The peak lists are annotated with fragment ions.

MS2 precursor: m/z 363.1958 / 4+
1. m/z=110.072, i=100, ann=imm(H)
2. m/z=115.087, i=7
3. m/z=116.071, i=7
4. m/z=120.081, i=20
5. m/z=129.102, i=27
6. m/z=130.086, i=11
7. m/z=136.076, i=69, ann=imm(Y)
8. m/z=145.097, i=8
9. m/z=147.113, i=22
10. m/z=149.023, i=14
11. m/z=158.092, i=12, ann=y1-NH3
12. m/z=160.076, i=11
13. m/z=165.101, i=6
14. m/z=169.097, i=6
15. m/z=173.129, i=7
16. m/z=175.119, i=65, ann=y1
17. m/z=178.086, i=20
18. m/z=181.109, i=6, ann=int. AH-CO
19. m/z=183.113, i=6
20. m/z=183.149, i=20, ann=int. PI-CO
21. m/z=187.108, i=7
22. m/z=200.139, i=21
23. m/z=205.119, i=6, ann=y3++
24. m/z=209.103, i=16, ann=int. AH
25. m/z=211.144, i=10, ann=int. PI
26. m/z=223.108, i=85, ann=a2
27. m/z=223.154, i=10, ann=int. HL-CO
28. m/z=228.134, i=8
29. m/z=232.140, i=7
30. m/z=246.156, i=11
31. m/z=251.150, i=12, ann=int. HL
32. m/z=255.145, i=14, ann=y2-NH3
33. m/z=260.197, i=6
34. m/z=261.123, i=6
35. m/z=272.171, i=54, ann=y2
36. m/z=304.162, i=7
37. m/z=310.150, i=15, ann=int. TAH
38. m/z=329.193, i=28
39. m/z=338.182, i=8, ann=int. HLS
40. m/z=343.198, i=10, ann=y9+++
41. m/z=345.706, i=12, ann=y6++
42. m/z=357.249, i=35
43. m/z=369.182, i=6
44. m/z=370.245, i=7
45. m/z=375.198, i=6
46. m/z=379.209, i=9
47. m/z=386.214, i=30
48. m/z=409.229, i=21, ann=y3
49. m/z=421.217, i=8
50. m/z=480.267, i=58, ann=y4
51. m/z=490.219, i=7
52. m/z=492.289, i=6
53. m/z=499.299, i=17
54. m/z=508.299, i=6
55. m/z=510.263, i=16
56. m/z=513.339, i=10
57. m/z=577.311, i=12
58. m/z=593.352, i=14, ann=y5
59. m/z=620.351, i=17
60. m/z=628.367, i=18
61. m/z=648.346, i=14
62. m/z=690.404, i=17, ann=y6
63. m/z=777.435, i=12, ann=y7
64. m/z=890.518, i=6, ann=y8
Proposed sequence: SYTAHLSPIAHPR [0.99]
Mods: none; Precursor mass error: +1.1 ppm; Cleavages seen: 9 of 12; Source protein: Protein arginine N-methyltransferase (pp-2, V5INM3); Organism: Neurospora crassa; Peptide ends: one end was not made by the enzyme; Order taken from the database: S1-A4

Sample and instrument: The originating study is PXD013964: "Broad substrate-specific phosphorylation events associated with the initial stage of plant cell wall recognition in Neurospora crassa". Taxon: Neurospora crassa. Sample conditions: strain: FGSC 2489; genotype: wild type; medium: Vogel's salts, pre-grown on 2% sucrose; treatment: glucomannodextrins; dose: 2 mM; time: 2 minute. The protease used was trypsin. Run on Q Exactive.